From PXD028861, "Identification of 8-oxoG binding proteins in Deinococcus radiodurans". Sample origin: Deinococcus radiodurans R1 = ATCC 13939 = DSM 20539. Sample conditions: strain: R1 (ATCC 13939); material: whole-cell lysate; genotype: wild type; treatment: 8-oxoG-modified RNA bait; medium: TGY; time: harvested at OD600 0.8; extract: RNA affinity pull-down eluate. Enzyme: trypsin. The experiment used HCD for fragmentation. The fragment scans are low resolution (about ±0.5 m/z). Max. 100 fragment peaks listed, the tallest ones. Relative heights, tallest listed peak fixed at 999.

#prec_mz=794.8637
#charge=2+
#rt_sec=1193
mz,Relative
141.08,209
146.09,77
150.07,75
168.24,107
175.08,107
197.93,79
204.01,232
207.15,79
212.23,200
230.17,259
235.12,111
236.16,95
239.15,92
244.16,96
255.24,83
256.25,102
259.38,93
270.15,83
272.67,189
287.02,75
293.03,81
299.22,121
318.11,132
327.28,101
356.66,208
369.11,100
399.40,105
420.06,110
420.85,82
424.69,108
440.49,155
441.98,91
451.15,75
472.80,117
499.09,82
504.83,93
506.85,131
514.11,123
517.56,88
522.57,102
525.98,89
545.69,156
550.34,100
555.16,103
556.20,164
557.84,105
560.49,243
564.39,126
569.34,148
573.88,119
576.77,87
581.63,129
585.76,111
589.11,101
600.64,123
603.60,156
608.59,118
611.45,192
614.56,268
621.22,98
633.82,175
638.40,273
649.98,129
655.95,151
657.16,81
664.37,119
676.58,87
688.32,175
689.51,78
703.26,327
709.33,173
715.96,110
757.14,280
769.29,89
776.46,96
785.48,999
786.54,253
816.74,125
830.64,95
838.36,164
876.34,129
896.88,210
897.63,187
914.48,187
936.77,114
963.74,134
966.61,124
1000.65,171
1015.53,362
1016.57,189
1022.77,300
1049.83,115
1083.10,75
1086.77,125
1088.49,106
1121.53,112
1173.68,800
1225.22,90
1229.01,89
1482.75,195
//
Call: ADTQSATEPQGEQAR
Conf.: confident
PTMs: none | Calculated monoisotopic mass: 1587.7125 Da | Error: +0.2 ppm | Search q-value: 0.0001 | Precursor neutral mass: 1587.713 Da
Labelled peaks: 175.08 -> y_1; 560.49 -> y_5; 688.32 -> y_6; 785.48 -> y_7; 914.48 -> y_8; 1015.53 -> y_9; 1173.68 -> y_11; 270.15 -> b_3-18; 556.20 -> b_6-18; 689.51 -> y_6 isotope; 786.54 -> y_7 isotope; 1016.57 -> y_9 isotope